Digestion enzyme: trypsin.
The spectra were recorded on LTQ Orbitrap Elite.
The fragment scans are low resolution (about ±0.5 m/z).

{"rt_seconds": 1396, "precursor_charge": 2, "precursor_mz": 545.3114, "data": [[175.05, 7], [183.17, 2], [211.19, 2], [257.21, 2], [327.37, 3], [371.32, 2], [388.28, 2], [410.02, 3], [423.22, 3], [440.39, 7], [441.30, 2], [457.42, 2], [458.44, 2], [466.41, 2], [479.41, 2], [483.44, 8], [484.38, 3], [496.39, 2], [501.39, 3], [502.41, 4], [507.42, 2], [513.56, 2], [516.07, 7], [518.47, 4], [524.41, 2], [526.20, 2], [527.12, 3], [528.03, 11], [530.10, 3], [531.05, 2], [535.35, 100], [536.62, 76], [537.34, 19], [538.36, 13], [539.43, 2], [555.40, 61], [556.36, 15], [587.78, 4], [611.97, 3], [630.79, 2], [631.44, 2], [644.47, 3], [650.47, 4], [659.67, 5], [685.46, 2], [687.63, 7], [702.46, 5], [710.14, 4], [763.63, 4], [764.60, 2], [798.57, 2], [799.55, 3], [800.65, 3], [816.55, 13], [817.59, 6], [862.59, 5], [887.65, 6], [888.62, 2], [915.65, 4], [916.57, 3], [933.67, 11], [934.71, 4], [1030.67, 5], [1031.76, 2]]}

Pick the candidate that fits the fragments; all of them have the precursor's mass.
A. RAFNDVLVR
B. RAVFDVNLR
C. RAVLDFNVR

C. Matched b and y ions by option: 6 for A, 8 for B and 14 for C.

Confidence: 0.99
Assigned peaks: y4+ (535.35) | prec-H2O++ (536.62) | b5+ (555.40) | b5+ iso1 (556.36) | b7+ (816.55) | y8+ (933.67) | b4+ (440.39) | b7+ iso1 (817.59) | b6+ (702.46) | y7+ (862.59) | y5+ (650.47) | y6+ (763.63) | y8+ iso1 (934.71) | b7-NH3+ (799.55) | b3+ (327.37) | b7-H2O+ (798.57) | b2-NH3+ (211.19) | b4+ iso1 (441.30) | b6-NH3+ (685.46) | y6+ iso1 (764.60) | y3+ (388.28) | y3-NH3+ (371.32)